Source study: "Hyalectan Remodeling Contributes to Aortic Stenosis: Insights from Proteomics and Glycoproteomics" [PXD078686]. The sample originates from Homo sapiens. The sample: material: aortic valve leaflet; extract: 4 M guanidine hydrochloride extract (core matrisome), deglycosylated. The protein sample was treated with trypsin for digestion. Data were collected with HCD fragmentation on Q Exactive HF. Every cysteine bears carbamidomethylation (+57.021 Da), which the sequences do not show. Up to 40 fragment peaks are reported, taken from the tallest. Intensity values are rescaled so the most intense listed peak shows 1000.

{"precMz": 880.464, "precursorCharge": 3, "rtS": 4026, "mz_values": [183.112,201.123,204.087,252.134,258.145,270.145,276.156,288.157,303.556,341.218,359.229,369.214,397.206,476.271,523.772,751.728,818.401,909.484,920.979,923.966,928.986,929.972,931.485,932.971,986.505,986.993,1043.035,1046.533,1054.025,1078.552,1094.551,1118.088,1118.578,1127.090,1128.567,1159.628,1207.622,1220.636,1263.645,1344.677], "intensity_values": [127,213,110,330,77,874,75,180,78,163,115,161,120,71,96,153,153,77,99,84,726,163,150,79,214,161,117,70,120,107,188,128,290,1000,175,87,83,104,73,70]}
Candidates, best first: {"ISSVPAIN(+0.98)NRLEHLYLNNNSIEK": "probable"}
Modified residues: deamidation on N8
Formula: C115H187N33O38
Backbone bonds with an ion: 15 of 22
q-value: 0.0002
From protein: Prolargin (PRELP, P51888)
Residues: 303-325
Measured neutral mass: 2638.370 Da
Order not shown by the fragments: N9-E12, S20-I21, E22-K23
Ions assigned: y19++ (1127.090), b3-H2O (270.145), y15++ (928.986), y19-NH3++ (1118.578), y16++ (986.505), b2 (201.123), y9 (1094.551), b3 (288.157), b4-H2O (369.214), y7 (818.401), y8 (931.485), y19-H2O++ (1118.088), b2-H2O (183.112), internal PAIN(+0.98) (397.206), y17++ (1043.035), y18++ (1078.552), y10 (1207.622), y2-H2O (258.145), y2 (276.156), y22++ (1263.645), y4 (476.271), y11 (1344.677)